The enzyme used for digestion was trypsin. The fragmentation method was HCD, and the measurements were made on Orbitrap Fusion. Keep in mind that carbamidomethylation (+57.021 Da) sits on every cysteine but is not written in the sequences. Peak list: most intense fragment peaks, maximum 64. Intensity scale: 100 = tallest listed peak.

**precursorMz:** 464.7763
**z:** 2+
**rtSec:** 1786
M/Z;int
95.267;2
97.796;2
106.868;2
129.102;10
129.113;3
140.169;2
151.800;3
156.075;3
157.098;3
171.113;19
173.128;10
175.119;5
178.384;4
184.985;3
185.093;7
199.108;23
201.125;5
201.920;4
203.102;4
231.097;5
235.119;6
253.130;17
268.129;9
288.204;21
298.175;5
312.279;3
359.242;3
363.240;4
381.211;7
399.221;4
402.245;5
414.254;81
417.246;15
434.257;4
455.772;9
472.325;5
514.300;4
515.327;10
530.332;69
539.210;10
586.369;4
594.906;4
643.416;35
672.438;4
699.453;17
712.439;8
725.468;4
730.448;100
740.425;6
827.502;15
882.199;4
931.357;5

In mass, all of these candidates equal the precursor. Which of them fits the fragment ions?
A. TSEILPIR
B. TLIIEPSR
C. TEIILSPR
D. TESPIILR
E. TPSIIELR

E

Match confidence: secure
Fragment assignments: 129.11 -> imm(R), 157.10 -> int PS-CO, 171.11 -> a2, 173.13 -> int SI-CO, 175.12 -> y1, 185.09 -> int PS, 199.11 -> b2, 201.13 -> int SI, 268.13 -> b3-H2O, 288.20 -> y2, 298.18 -> int PSI, 381.21 -> b4-H2O, 399.22 -> b4, 414.25 -> y7^2, 417.25 -> y3, 455.77 -> precursor-H2O^2, 530.33 -> y4, 643.42 -> y5, 712.44 -> y6-H2O, 730.45 -> y6, 827.50 -> y7